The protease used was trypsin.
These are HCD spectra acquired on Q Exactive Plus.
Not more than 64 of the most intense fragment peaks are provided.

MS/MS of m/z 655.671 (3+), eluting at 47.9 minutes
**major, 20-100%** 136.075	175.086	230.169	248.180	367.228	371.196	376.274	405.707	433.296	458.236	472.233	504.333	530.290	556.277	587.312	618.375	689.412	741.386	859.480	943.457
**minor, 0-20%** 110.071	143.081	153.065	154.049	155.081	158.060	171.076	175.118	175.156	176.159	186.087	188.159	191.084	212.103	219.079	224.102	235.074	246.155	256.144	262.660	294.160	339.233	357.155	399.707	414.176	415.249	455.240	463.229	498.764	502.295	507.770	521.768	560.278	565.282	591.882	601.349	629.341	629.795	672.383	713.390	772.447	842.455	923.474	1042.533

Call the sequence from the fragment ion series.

Precursor m/z 655.671 at 3+ works out to 1963.991 Da neutral mass.

From a start of water plus a proton (19.018), the y ions read from the C-terminal end:
y1 376.274: +357.256 = K(+229.16)
y2 433.296: +57.022 = G
y3 504.333: +71.037 = A
y4 618.375: +114.042 = N
y5 689.412: +71.037 = A
y7 923.474: +234.062 = maybe M(+15.99) + S; order not shown
Subtracting the last y ion from MH+: 1041.52 = an open gap

The b ladder begins at 1.007 (a proton) and is read from the N-terminus:
b1 367.228: +366.221 = H with the terminal +229.16
b2 530.290: +163.062 = Y
b3 587.312: +57.022 = G
b5 741.386: +154.074 = maybe G + P; order not shown
b? 943.457: +202.071 = maybe A + M, or D + S; order not shown
b? 1042.533: +99.076 = V

Reading, N- to C-terminus: [TMT6plex]-HYG(154.074 Da)(202.071 Da)V(234.062 Da)ANAGK[TMT6plex] (unresolved stretches are given as masses).

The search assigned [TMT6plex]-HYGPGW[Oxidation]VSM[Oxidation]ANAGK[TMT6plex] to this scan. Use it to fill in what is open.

PG weighs 154.074, for the gap of 154.074.
W[Oxidation] weighs 202.074, for the gap of 202.071.
SM[Oxidation] weighs 234.067, for the gap of 234.062.
Whole peptide: calculated 1963.998 Da, measured 1963.991.

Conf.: 90%
Explained peaks:
m/z 110.071: Imm-H
m/z 136.075: Imm-Y
m/z 155.081: int(GP)
m/z 186.087: int(AN)
m/z 191.084: int(M[Oxidation]A-CO)
m/z 212.103: int(GPG)
m/z 219.079: int(M[Oxidation]A)
m/z 230.169: cleaved tag
m/z 235.074: int(SM[Oxidation])
m/z 294.160: b3 2+
m/z 339.233: a1
m/z 357.155: int(PGW[Oxidation])
m/z 367.228: b1
m/z 371.196: b5 2+
m/z 376.274: y1
m/z 414.176: int(GPGW[Oxidation])
m/z 433.296: y2
m/z 463.229: b6-H2O 2+
m/z 472.233: b6 2+
m/z 502.295: a2
m/z 504.333: y3
m/z 521.768: b7 2+
m/z 530.290: b2
m/z 556.277: b8-H2O 2+
m/z 565.282: b8 2+
m/z 587.312: b3
m/z 601.349: y4-NH3
m/z 618.375: y4
m/z 629.795: b9-H2O 2+
m/z 672.383: y5-NH3
m/z 689.412: y5
m/z 713.390: a5
m/z 741.386: b5
m/z 772.447: y6-CH4SO
m/z 859.480: y7-CH4SO
m/z 923.474: y7
m/z 943.457: b6
m/z 1042.533: b7